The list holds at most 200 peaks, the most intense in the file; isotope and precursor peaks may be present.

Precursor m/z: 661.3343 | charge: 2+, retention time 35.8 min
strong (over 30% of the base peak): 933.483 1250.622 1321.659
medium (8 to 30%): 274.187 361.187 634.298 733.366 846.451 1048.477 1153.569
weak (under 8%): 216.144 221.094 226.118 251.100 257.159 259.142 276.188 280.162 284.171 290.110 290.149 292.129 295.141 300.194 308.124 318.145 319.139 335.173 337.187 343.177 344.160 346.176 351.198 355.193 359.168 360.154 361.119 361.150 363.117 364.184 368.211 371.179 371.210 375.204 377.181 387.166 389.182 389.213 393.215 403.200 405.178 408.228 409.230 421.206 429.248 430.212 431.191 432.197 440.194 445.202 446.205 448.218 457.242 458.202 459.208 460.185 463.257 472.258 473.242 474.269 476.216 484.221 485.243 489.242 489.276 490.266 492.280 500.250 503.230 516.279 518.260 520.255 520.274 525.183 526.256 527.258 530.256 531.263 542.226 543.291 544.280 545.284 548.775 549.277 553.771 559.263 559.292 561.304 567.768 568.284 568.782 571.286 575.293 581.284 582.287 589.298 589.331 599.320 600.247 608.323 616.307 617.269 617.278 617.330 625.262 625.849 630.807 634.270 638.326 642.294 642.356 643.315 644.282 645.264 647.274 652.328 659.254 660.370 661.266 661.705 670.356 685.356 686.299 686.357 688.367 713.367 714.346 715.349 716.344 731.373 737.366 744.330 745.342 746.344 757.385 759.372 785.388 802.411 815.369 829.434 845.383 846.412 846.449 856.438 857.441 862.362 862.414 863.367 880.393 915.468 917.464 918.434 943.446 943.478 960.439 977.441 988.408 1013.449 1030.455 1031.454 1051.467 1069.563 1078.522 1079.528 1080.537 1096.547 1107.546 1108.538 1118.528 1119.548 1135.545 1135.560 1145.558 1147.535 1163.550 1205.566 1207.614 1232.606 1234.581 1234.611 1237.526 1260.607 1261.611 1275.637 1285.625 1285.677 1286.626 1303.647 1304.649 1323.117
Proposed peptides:
1) APGYSLVNMDVR: 99%
Modified residues: none
Monoisotopic mass: 1320.6496 Da
Mass error: +3.3 ppm
Intensity explained: 82%
Cleavages seen: 10 of 11
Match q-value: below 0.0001
Species: Caulobacter vibrioides
Measured neutral mass: 1320.654 Da
Order taken from the database: V11-R12
Ion assignments: 274.187 is y2 | 389.213 is y3 | 520.255 is y4 | 634.298 is y5 | 733.366 is y6 | 846.451 is y7 | 933.483 is y8 | 1096.547 is y9 | 548.775 is y9^2+ | 1153.569 is y10 | 1250.622 is y11 | 226.118 is b3 | 389.182 is b4 | 476.216 is b5 | 589.298 is b6 | 688.367 is b7 | 802.411 is b8 | 1048.477 is b10 | 257.159 is y2-NH3 | 503.230 is y4-NH3 | 617.269 is y5-NH3 | 915.468 is y8-H2O | 1079.528 is y9-NH3 | 1135.560 is y10-H2O | 568.284 is y10-H2O^2+ | 1232.606 is y11-H2O | 458.202 is b5-H2O | 571.286 is b6-H2O | 670.356 is b7-H2O | 785.388 is b8-NH3 | 361.187 is a4 | 448.218 is a5 | 561.304 is a6 | 660.370 is a7 | 652.328 is prec-H2O^2+ | 1321.659 is prec | 221.094 is internal GY | 300.194 is internal SLV | 308.124 is internal GYS | 318.145 is internal PGY | 346.176 is internal YSL-H2O | 361.119 is internal NMD | 364.184 is internal YSL | 405.178 is internal PGYS | 421.206 is internal GYSL | 460.185 is internal VNMD | 463.257 is internal YSLV | 518.260 is internal PGYSL | 617.330 is internal PGYSLV | 459.208 is b5-H2O M+1 | 549.277 is y9^2+ M+1 | 1080.537 is y9-NH3 M+1

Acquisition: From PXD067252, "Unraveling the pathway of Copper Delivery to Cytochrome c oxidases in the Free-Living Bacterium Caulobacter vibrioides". Source species: Caulobacter vibrioides NA1000. Recorded for this sample: strain: NA1000; material: whole cells. The proteins had been digested by trypsin. MS instrument: timsTOF Pro.